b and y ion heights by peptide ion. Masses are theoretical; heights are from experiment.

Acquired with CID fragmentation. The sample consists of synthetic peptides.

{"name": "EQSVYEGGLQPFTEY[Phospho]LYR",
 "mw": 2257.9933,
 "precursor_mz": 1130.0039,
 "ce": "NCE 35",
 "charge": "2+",
 "peaks": [[451.2664, 1, "y3"], [648.7867, 2, "y9(2+)"], [694.2960, 5, "y4"], [736.3148, 2, "b6"], [793.3363, 2, "b7"], [823.3386, 4, "y5"], [826.8715, 2, "y13(2+)"], [850.3577, 2, "b8"], [908.4031, 6, "y14(2+)"], [924.3863, 9, "y6"], [957.9373, 2, "y15(2+)"], [963.4418, 7, "b9"], [1001.4533, 6, "y16(2+)"], [1065.4827, 5, "y17(2+)"], [1071.4547, 10, "y7"], [1091.5004, 25, "b10"], [1168.5074, 100, "y8"], [1188.5531, 1, "b11"], [1335.6216, 4, "b12"], [1409.6501, 4, "y10"], [1436.6692, 2, "b13"], [1466.6715, 7, "y11"], [1523.6930, 17, "y12"], [1565.7118, 1, "b14"], [1652.7356, 8, "y13"], [1808.7415, 1, "b15"], [1815.7990, 6, "y14"]]}

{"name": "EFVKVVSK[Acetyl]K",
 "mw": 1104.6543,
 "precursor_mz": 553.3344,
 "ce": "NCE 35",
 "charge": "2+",
 "peaks": [[277.1183, 30, "b2"], [317.2183, 10, "y2"], [365.7447, 19, "y6(2+)"], [376.1867, 12, "b3"], [404.2504, 50, "y3"], [415.2789, 34, "y7(2+)"], [480.2816, 1, "b8(2+)"], [488.8131, 43, "y8(2+)"], [503.3188, 86, "y4"], [504.2816, 17, "b4"], [602.3872, 100, "y5"], [603.3501, 35, "b5"], [702.4185, 15, "b6"], [730.4822, 75, "y6"], [789.4505, 4, "b7"], [829.5505, 33, "y7"], [959.5560, 16, "b8"]]}

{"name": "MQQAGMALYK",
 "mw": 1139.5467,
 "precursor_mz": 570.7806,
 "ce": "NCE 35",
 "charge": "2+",
 "peaks": [[260.1064, 31, "b2"], [310.1761, 10, "y2"], [377.2018, 2, "y7(2+)"], [388.1649, 11, "b3"], [423.2602, 10, "y3"], [441.2311, 7, "y8(2+)"], [459.2020, 10, "b4"], [494.2973, 7, "y4"], [505.2604, 23, "y9(2+)"], [516.2235, 8, "b5"], [625.3378, 3, "y5"], [647.2640, 5, "b6"], [682.3593, 33, "y6"], [753.3964, 31, "y7"], [831.3851, 5, "b8"], [881.4550, 100, "y8"], [994.4485, 8, "b9"], [1009.5135, 5, "y9"]]}

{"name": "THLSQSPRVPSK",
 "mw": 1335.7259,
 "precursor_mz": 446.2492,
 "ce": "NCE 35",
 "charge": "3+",
 "peaks": [[147.1128, 2, "y1"], [166.1024, 1, "y3(2+)"], [239.1139, 37, "b2"], [331.1976, 2, "y3"], [352.1979, 12, "b3"], [385.7296, 2, "y7(2+)"], [493.2749, 37, "y9(2+)"], [503.7751, 4, "b9(2+)"], [549.8170, 100, "y10(2+)"], [552.3015, 2, "b10(2+)"], [567.2885, 2, "b5"], [595.8174, 28, "b11(2+)"], [618.3464, 2, "y11(2+)"], [654.3206, 1, "b6"], [683.4199, 4, "y6"], [770.4519, 4, "y7"]]}

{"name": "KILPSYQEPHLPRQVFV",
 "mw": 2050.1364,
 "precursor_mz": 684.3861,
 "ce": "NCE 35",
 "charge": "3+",
 "peaks": [[242.1863, 2, "b2"], [265.1547, 3, "y2"], [355.2704, 5, "b3"], [373.2214, 1, "y6(2+)"], [429.7634, 3, "y7(2+)"], [452.3231, 2, "b4"], [480.2635, 3, "b8(2+)"], [492.2816, 3, "y4"], [498.2929, 5, "y8(2+)"], [539.3552, 4, "b5"], [546.8193, 20, "y9(2+)"], [597.3193, 12, "b10(2+)"], [611.3406, 7, "y10(2+)"], [648.3828, 12, "y5"], [653.8613, 14, "b11(2+)"], [675.3699, 41, "y11(2+)"], [702.4185, 2, "b6"], [745.4355, 28, "y6"], [756.9016, 2, "y12(2+)"], [780.4383, 2, "b13(2+)"], [800.4175, 5, "y13(2+)"], [844.4676, 5, "b14(2+)"], [848.9439, 100, "y14(2+)"], [858.5196, 7, "y7"], [894.0018, 7, "b15(2+)"], [905.4860, 60, "y15(2+)"], [959.5197, 16, "b8"], [962.0280, 36, "y16(2+)"], [967.5359, 18, "b16(2+)"], [995.5785, 3, "y8"], [1056.5724, 2, "b9"], [1092.6312, 6, "y9"], [1221.6738, 2, "y10"]]}

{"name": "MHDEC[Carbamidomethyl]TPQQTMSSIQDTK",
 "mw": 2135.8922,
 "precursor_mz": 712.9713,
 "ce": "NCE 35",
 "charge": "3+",
 "peaks": [[248.1605, 8, "y2"], [257.0917, 1, "b4(2+)"], [269.1067, 4, "b2"], [337.1071, 4, "b5(2+)"], [363.1874, 14, "y3"], [384.1336, 3, "b3"], [387.6309, 1, "b6(2+)"], [436.1573, 5, "b7(2+)"], [455.2209, 5, "y8(2+)"], [491.2460, 22, "y4"], [500.1866, 11, "b8(2+)"], [505.7448, 9, "y9(2+)"], [513.1762, 5, "b4"], [564.2159, 34, "b9(2+)"], [569.7740, 18, "y10(2+)"], [604.3301, 18, "y5"], [614.7397, 49, "b10(2+)"], [633.8033, 9, "y11(2+)"], [673.2068, 47, "b5"], [680.2599, 69, "b11(2+)"], [682.3297, 77, "y12(2+)"], [691.3621, 45, "y6"], [723.7759, 5, "b12(2+)"], [732.8536, 11, "y13(2+)"], [767.2920, 11, "b13(2+)"], [774.2545, 46, "b6"], [778.3941, 100, "y7"], [812.8689, 3, "y14(2+)"], [823.8340, 8, "b14(2+)"], [871.3073, 8, "b7"], [877.3902, 3, "y15(2+)"], [887.8633, 16, "b15(2+)"], [909.4346, 47, "y8"], [934.9037, 3, "y16(2+)"], [945.3768, 24, "b16(2+)"], [995.9006, 27, "b17(2+)"], [999.3659, 15, "b8"], [1003.4331, 3, "y17(2+)"], [1010.4823, 28, "y9"], [1127.4244, 8, "b9"], [1138.5409, 12, "y10"], [1228.4722, 3, "b10"]]}

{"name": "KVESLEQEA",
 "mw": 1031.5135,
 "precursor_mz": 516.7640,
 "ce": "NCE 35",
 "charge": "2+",
 "peaks": [[219.0975, 6, "y2"], [228.1707, 2, "b2"], [347.1561, 10, "y3"], [357.2133, 18, "b3"], [407.7189, 4, "b7(2+)"], [444.2453, 4, "b4"], [472.2402, 100, "b8(2+)"], [476.1987, 18, "y4"], [557.3293, 32, "b5"], [589.2828, 4, "y5"], [676.3148, 14, "y6"], [686.3719, 26, "b6"], [805.3574, 3, "y7"], [814.4305, 27, "b7"], [943.4731, 6, "b8"]]}

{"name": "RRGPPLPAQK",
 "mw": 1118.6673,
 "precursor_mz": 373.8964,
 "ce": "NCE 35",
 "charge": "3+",
 "peaks": [[147.1128, 13, "y1"], [157.1084, 2, "b2(2+)"], [185.6191, 3, "b3(2+)"], [222.1343, 4, "y4(2+)"], [275.1714, 1, "y2"], [282.6719, 2, "b5(2+)"], [313.2095, 1, "b2"], [339.2139, 29, "b6(2+)"], [346.2085, 2, "y3"], [387.7403, 6, "b7(2+)"], [423.2589, 67, "b8(2+)"], [443.2613, 10, "y4"], [487.2881, 100, "b9(2+)"], [653.3981, 1, "y6"]]}

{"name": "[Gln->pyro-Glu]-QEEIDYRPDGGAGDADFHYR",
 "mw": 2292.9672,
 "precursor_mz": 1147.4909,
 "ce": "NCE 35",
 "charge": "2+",
 "peaks": [[622.3096, 30, "y4"], [737.3365, 1, "y5"], [767.3451, 2, "y14(2+)"], [808.3737, 25, "y6"], [848.8768, 100, "y15(2+)"], [906.3903, 2, "y16(2+)"], [917.4000, 4, "b7"], [962.9323, 3, "y17(2+)"], [980.4221, 1, "y8"], [1027.4536, 2, "y18(2+)"], [1108.4806, 2, "y10"], [1129.4796, 26, "b9"], [1165.5021, 35, "y11"], [1377.5818, 6, "y13"], [1486.6080, 14, "b14"], [1672.6721, 12, "b16"]]}

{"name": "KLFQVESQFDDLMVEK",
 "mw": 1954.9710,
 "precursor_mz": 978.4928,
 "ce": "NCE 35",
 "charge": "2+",
 "peaks": [[375.2238, 4, "y3"], [389.2547, 3, "b3"], [498.7390, 1, "y8(2+)"], [506.2643, 4, "y4"], [517.3133, 3, "b4"], [616.3817, 5, "b5"], [619.3484, 7, "y5"], [669.3223, 2, "b11(2+)"], [670.8055, 2, "y11(2+)"], [720.3398, 2, "y12(2+)"], [725.8643, 4, "b12(2+)"], [734.3753, 11, "y6"], [745.4243, 5, "b6"], [784.3691, 2, "y13(2+)"], [791.3845, 4, "b13(2+)"], [832.4564, 11, "b7"], [840.9187, 4, "b14(2+)"], [849.4022, 9, "y7"], [857.9033, 8, "y14(2+)"], [905.4400, 10, "b15(2+)"], [914.4453, 48, "y15(2+)"], [960.5149, 100, "b8"], [996.4706, 5, "y8"], [1107.5834, 4, "b9"], [1124.5293, 7, "y9"], [1211.5613, 11, "y10"], [1222.6102, 10, "b10"], [1337.6372, 9, "b11"], [1340.6039, 10, "y11"], [1439.6722, 8, "y12"], [1450.7213, 3, "b12"], [1567.7308, 4, "y13"], [1581.7617, 4, "b13"], [1680.8302, 4, "b14"], [1714.7993, 4, "y14"], [1809.8728, 6, "b15"], [1827.8833, 3, "y15"]]}

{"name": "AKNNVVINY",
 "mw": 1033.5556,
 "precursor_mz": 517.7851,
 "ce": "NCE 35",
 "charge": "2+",
 "peaks": [[182.0812, 17, "y1"], [200.1394, 3, "b2"], [296.1241, 63, "y2"], [314.1823, 2, "b3"], [370.2267, 3, "b7(2+)"], [409.2082, 53, "y3"], [427.2481, 23, "b8(2+)"], [428.2252, 4, "b4"], [482.2665, 2, "y8(2+)"], [508.2766, 100, "y4"], [527.2936, 45, "b5"], [607.3450, 3, "y5"], [626.3621, 69, "b6"], [721.3879, 1, "y6"], [739.4461, 92, "b7"], [835.4308, 7, "y7"], [853.4890, 32, "b8"]]}

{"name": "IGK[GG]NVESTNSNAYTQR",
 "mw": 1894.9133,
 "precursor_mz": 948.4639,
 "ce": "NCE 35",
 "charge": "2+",
 "peaks": [[303.1775, 4, "y2"], [404.2252, 29, "y3"], [413.2507, 19, "b3"], [527.2936, 9, "b4"], [567.2885, 39, "y4"], [626.3621, 34, "b5"], [638.3256, 25, "y5"], [752.3686, 20, "y6"], [755.4046, 38, "b6"], [839.4006, 36, "y7"], [842.4366, 14, "b7"], [863.4112, 26, "y14(2+)"], [891.9219, 31, "y15(2+)"], [953.4435, 13, "y8"], [1054.4912, 37, "y9"], [1057.5272, 13, "b9"], [1141.5232, 100, "y10"], [1144.5593, 8, "b10"], [1258.6022, 11, "b11"], [1270.5658, 96, "y11"], [1329.6393, 17, "b12"], [1369.6343, 28, "y12"], [1483.6771, 31, "y13"], [1492.7026, 19, "b13"], [1593.7504, 5, "b14"], [1721.8090, 8, "b15"]]}

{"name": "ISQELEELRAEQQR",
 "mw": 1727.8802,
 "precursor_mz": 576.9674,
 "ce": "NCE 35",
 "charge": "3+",
 "peaks": [[201.1234, 3, "b2"], [394.2121, 6, "y6(2+)"], [431.2361, 2, "y3"], [450.7541, 11, "y7(2+)"], [458.2245, 4, "b4"], [515.2755, 13, "y8(2+)"], [549.7931, 2, "b9(2+)"], [560.2787, 2, "y4"], [631.3158, 4, "y5"], [636.3387, 18, "y10(2+)"], [700.8600, 59, "y11(2+)"], [764.8893, 55, "y12(2+)"], [808.4053, 100, "y13(2+)"]]}

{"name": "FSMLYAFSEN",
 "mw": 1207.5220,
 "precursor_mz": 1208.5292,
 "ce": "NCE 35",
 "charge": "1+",
 "peaks": [[479.2323, 6, "b4"], [496.2038, 4, "y4"], [567.2409, 9, "y5"], [642.2956, 14, "b5"], [713.3327, 66, "b6"], [730.3043, 18, "y6"], [843.3883, 10, "y7"], [860.4011, 100, "b7"], [947.4332, 28, "b8"], [974.4288, 7, "y8"], [1076.4757, 92, "b9"]]}